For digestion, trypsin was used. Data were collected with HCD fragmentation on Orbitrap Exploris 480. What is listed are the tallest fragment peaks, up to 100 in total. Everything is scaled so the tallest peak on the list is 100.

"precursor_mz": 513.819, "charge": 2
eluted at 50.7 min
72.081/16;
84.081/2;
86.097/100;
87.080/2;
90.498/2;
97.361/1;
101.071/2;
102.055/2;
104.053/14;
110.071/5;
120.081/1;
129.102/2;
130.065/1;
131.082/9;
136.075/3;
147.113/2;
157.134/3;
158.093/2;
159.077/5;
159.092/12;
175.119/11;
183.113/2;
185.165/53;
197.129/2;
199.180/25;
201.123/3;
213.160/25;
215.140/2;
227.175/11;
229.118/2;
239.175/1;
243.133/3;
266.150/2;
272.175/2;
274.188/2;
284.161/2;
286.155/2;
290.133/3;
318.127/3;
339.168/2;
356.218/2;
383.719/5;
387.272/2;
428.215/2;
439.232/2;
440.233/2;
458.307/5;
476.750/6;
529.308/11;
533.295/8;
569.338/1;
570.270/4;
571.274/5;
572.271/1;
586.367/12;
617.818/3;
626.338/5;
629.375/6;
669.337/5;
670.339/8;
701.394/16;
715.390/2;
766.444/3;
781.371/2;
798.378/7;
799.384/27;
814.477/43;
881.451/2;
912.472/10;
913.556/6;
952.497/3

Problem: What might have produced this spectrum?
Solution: IVLDQAIVR [99%]

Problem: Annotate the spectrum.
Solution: [(86.097, "imm. L/I"), (185.165, "a2"), (814.477, "y7"), (213.160, "b2"), (72.081, "imm. V"), (701.394, "y6"), (586.367, "y5"), (175.119, "y1"), (913.556, "y8"), (458.307, "y4"), (201.123, "int LD-CO"), (229.118, "int LD"), (274.188, "y2"), (101.071, "imm. Q"), (387.272, "y3"), (428.215, "int LDQA"), (158.093, "y1-NH3")]

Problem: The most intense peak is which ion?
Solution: The peak at m/z 86.097 comes from imm. L/I, that is, the immonium ion of leucine or isoleucine.

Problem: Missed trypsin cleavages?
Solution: The peptide contains none.

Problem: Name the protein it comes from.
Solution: 4-hydroxybenzoyl-CoA thioesterase (Pden_0682, A1AZV0), residues 86 to 94.

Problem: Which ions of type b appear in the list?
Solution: b2.